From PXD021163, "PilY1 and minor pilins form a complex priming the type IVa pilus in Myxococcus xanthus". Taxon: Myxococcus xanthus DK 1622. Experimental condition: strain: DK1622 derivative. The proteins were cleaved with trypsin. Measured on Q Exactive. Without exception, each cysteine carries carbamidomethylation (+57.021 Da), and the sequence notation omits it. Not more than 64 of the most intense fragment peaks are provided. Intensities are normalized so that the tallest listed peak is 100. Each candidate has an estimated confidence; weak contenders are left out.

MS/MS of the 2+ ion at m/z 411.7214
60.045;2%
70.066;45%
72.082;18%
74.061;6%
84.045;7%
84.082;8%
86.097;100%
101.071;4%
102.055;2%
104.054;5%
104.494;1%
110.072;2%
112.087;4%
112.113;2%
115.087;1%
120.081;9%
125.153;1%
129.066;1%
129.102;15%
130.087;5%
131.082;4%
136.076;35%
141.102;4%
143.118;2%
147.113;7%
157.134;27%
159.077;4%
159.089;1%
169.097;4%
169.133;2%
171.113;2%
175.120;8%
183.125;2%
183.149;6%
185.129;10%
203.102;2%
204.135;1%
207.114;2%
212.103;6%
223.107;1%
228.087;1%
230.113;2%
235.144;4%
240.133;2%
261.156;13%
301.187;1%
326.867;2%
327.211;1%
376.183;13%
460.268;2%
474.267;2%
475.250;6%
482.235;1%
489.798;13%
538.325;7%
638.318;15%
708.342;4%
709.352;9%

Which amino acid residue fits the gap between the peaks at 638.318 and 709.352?
Spacing 71.034 -> alanine (A), residue mass 71.037.

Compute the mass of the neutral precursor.
821.428 Da, from (m/z − 1.00728) × 2.

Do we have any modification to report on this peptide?
None to report.

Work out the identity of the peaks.
147.113 = y1 | 204.135 = y2 | 261.156 = y3 | 376.183 = y4 | 475.250 = y5 | 638.318 = y6 | 709.352 = y7 | 185.129 = b2 | 129.102 = y1-H2O | 130.087 = y1-NH3 | 157.134 = a2 | 72.082 = V immonium | 84.082 = K-NH3 immonium | 86.097 = L/I immonium | 136.076 = Y immonium

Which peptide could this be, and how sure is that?
LAYVDGGK
Assignment confidence: near certain

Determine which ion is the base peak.
The identity of the m/z 86.097 peak is L/I immonium: the immonium ion of leucine or isoleucine.

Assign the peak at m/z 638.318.
The ion y6 accounts for m/z 638.318: the last 6 residues (YVDGGK), charge 1+.